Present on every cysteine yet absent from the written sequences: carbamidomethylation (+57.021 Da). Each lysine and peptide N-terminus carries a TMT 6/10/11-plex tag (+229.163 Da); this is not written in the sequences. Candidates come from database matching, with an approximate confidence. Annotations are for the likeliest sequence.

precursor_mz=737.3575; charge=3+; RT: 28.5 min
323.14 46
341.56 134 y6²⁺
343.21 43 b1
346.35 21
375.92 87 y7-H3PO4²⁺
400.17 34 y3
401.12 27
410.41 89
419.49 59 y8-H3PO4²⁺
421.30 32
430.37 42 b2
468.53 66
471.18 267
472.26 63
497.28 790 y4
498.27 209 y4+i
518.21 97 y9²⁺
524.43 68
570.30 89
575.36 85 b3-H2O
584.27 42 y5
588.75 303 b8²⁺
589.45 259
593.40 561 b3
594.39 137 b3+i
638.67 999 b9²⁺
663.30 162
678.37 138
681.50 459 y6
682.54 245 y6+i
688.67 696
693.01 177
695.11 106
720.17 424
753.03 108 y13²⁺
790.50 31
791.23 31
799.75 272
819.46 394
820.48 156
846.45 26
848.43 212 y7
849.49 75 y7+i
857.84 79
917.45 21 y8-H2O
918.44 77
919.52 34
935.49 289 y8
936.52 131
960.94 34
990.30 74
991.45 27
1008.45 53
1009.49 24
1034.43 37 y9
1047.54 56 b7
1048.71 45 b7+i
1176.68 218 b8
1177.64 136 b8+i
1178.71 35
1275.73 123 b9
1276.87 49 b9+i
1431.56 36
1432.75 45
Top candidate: ISYIPDEEVSS[+79.9663]PSPPQR
Reliability: 0.95
Lower-ranked matches: ISYIPDEEVSSPS[+79.9663]PPQR (prob. 0.05)
Modifications: phosphorylation on S11
Elemental formula: C91[13C]4H150N22[15N]O35P
Calculated monoisotopic mass: 2209.0507 Da
Error: -0.0 ppm
Explained intensity: 57%
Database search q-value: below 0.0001
Protein: Insulin-like growth factor 2 mRNA-binding protein 2 (IGF2BP2, Q9Y6M1)
Position in protein: 152-168
Stretches of unproven order: P5-E7, P15-R17

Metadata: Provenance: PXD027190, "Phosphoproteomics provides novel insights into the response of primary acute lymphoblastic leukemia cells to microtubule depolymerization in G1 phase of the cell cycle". Sample origin: Homo sapiens. The study asks which protein expression and phosphorylation changes follow microtubule depolymerization by vincristine in G1-phase primary acute lymphoblastic leukemia cells. Elutriated G1 cells were treated with vehicle or vincristine for 12 h, with or without palbociclib pretreatment to block death induction, in biological triplicate and measured by TMT-multiplexed phosphoproteomics and total proteomics. The sample: strain: ALL-5 primary acute lymphoblastic leukemia cells; material: cells (G1 phase, elutriated); health: acute lymphoblastic leukemia; medium: Iscove's Modified Dulbecco's Medium with supplements; extract: phosphopeptide enriched (TiO2 and Fe-NTA). Digestion of the proteins employed trypsin. Spectrometer: Orbitrap Fusion Lumos. Fragment masses are of low resolution, good to about 0.5 m/z.